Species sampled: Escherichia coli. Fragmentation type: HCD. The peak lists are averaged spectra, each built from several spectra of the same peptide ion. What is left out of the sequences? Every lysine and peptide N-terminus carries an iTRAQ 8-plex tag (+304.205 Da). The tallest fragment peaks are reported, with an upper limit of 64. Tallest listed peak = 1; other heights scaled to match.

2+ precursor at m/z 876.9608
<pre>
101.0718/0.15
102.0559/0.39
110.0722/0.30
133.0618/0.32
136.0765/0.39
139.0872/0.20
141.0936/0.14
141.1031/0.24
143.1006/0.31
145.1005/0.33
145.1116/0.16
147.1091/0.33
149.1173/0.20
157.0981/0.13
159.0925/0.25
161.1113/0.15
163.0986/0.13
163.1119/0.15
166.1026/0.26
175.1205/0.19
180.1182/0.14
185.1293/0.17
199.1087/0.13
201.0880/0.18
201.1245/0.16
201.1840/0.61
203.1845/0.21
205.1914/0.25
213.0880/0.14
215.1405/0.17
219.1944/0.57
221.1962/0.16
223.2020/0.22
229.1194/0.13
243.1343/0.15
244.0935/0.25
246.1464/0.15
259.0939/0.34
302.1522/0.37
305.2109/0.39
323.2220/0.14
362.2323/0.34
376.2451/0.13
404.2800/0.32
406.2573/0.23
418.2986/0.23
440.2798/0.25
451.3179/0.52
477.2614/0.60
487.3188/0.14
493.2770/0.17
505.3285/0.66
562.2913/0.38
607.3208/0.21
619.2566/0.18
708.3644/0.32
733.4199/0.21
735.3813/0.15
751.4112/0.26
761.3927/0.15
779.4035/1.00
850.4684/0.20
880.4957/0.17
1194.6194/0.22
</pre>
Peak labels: 102.06 E immonium, 133.06 y(1), 229.12 y(2)-NH3, 246.15 y(2), 305.21 whole tag, 406.26 b(1), 487.32 b(2)-H2O, 505.33 b(2), 733.42 b(4), 880.50 b(5), 1194.62 b(8)
Assignment: TVPMFNEALAELN 90%
Protein's organism: Escherichia coli
Order taken from the database: P3-M4, N6-A8, L9-E11